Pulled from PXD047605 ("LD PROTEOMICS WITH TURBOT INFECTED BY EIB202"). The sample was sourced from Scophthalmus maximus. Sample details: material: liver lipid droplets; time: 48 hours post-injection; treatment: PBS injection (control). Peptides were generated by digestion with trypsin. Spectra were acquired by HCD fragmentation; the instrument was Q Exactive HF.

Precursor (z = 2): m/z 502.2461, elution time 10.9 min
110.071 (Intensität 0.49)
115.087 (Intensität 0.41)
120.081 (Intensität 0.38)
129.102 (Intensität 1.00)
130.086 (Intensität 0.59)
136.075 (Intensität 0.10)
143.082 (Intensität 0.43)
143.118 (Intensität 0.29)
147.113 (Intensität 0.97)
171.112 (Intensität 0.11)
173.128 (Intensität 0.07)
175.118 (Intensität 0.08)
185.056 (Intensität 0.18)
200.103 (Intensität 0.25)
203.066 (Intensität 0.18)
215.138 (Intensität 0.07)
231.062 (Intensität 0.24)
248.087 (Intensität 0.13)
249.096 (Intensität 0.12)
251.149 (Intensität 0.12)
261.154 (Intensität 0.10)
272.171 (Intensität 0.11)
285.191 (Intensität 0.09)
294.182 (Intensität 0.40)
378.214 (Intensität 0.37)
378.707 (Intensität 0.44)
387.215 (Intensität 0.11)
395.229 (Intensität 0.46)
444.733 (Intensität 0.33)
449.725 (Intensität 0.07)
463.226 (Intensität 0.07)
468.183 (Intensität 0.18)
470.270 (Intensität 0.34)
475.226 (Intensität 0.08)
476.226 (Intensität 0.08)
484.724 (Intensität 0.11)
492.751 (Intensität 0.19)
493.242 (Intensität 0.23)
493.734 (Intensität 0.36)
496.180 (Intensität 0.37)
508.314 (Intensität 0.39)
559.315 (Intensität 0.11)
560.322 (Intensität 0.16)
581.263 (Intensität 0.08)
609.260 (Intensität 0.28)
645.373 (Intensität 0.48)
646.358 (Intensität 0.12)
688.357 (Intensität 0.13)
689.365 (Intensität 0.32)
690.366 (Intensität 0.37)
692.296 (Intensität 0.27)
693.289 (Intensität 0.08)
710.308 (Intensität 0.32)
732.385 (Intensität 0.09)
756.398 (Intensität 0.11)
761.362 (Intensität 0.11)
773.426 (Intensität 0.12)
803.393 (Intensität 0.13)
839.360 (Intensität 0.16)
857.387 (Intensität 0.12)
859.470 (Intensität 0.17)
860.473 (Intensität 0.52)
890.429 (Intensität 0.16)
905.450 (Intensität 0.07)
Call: DDQHLTFK [0.99]
Modifications: none
Elemental formula: C44H66N12O15
Calculated mass: 1002.4771 Da
Precursor error: +0.6 ppm
Matched intensity: 62%
Bond coverage: 7 of 7
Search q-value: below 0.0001
Residues the ladder does not order: none
Peak labels: {"imm. H": 110.071, "imm. F": 120.081, "y1-H2O": 129.102, "y1-NH3": 130.086, "y1": 147.113, "a2": 203.066, "internal LT": 215.138, "b2": 231.062, "internal HL": 251.149, "y2": 294.182, "y6-H2O++": 378.214, "y6-NH3++": 378.707, "y6++": 387.215, "y3": 395.229, "y7++": 444.733, "a4": 468.183, "prec-H2O++": 493.242, "prec-NH3++": 493.734, "b4": 496.180, "y4": 508.314, "b5": 609.260, "y5": 645.373, "b6-H2O": 692.296, "b6-NH3": 693.289, "b6": 710.308, "y6-NH3": 756.398, "y6": 773.426, "b7-H2O": 839.360, "b7": 857.387}